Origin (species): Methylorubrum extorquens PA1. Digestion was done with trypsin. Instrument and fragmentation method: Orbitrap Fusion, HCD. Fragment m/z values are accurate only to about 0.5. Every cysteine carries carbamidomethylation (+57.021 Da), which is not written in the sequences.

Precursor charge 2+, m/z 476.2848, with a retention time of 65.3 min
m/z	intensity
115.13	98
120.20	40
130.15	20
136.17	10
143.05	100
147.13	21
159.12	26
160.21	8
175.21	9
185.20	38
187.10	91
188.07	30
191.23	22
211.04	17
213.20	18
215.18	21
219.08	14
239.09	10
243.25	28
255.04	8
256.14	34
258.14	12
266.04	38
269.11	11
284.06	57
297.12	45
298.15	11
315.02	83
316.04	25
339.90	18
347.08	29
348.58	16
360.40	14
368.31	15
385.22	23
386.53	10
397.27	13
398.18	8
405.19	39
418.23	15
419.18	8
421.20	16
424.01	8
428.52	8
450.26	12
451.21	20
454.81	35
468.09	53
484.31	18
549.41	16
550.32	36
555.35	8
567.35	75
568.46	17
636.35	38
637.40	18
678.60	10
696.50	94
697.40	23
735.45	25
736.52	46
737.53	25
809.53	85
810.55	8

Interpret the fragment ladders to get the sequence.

Converting the precursor at m/z 476.2848 (2+) to neutral mass gives 950.555 Da.

Series: y; read from: C-terminus; start: water plus a proton (19.018):
y1 147.13: +128.11 = K/Q
y2 284.06: +136.93 = H
y3 397.27: +113.21 = L/I
y4 468.09: +70.82 = A
y5 567.35: +99.26 = V
y6 696.50: +129.15 = E
y7 809.53: +113.03 = L/I
From the last y ion up to MH+: 142.03 = perhaps A + A

b ladder, starting at 1.007 for a proton, read from the N-terminus:
b? 143.05: +142.04 = perhaps A + A
b? 256.14: +113.09 = L/I
b? 385.22: +129.08 = E
b? 484.31: +99.09 = V
b? 555.35: +71.04 = A
Subtract the last b ion from the whole peptide (MH+, less water): 378.20 = an unresolved gap

Reading, N- to C-terminus: {142.04}LEVALH(K/Q) (unresolved stretches are given as masses). Leu and Ile weigh the same, so both are written L.

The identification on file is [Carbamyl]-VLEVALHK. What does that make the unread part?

- [Carbamyl]-V: calculated 142.074, observed 142.04
Calculated mass 950.555 Da; observed 950.555 Da.

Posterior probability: 90%
Marked peaks: 143.05 b1 | 115.13 a1 | 696.50 y6 | 809.53 y7 | 567.35 y5 | 284.06 y2 | 468.09 y4 | 405.19 y7(2+) | 256.14 b2 | 385.22 b3 | 697.40 y6 isotope | 147.13 y1 | 451.21 y4-17 | 130.15 y1-17 | 484.31 b4 | 568.46 y5 isotope | 397.27 y3 | 555.35 b5 | 810.55 y7 isotope